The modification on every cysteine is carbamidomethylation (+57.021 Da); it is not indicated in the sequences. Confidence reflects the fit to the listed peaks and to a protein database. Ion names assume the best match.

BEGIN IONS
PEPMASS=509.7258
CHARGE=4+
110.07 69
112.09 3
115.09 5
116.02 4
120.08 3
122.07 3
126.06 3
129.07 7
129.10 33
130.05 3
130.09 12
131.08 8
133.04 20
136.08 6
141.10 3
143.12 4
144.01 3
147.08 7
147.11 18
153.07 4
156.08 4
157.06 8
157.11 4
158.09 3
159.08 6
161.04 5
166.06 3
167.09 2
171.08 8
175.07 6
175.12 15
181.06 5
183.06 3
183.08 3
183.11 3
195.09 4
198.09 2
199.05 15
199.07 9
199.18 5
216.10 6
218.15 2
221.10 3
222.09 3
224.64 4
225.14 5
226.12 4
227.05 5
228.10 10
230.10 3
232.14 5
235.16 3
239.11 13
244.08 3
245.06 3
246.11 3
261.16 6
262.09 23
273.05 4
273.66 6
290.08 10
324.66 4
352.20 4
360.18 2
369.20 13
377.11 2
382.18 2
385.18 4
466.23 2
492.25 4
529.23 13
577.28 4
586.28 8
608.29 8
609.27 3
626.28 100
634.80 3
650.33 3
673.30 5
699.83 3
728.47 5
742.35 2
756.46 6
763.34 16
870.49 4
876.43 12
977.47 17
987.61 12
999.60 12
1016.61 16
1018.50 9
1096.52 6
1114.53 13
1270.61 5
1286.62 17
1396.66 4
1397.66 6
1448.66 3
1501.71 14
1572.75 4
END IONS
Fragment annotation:
175.12 y1+ +R
232.14 y2+ +G
369.20 y3+ +H
529.23 y4+ +C
626.28 y5+ +P
763.34 y6+ +H
382.18 y6++
876.43 y7+ +L
977.47 y8+ +T
1114.53 y9+ +H
608.29 y10++ +T
1286.62 y11+ +A
1501.71 y13+ +SQ
1572.75 y14+ +A
290.08 b2+ +CE
377.11 b3+ +S
157.11 y1-H2O+
158.09 y1-NH3+
1096.52 y9-H2O+
634.80 y11-H2O++
1396.66 y12-H2O+
1397.66 y12-NH3+
742.35 y13-H2O++
133.04 a1+
262.09 a2+
131.08 SA-CO internal
147.08 SS-CO internal
157.06 SS-H2O internal
159.08 SA internal
167.09 HG-CO internal
175.07 SS internal
195.09 HG internal
198.09 SQ-H2O internal
216.10 SQ internal
221.10 TH-H2O internal
228.10 SSA-H2O internal
239.11 TH internal
246.11 SSA internal
352.20 HTL internal
110.07 imm(H)
112.09 imm(R-NH3)
Possible sequences:
#1 CESSASQATHTLHPCHGR: confident
Explained intensity: 59% | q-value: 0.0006 | Order not fixed by the main ion series: C1-E2, S6-Q7

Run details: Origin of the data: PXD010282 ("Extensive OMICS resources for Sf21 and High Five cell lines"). Organisms in this study: Spodoptera frugiperda and Trichoplusia ni. Sample details: strain: Sf21; material: cells; extract: tryptic peptides, high pH reversed-phase prefractionated; method: MaxQuant Andromeda peak list, HCD FTMS. Protein digestion was performed with trypsin. Note that fragments of known charge are reported as if singly charged.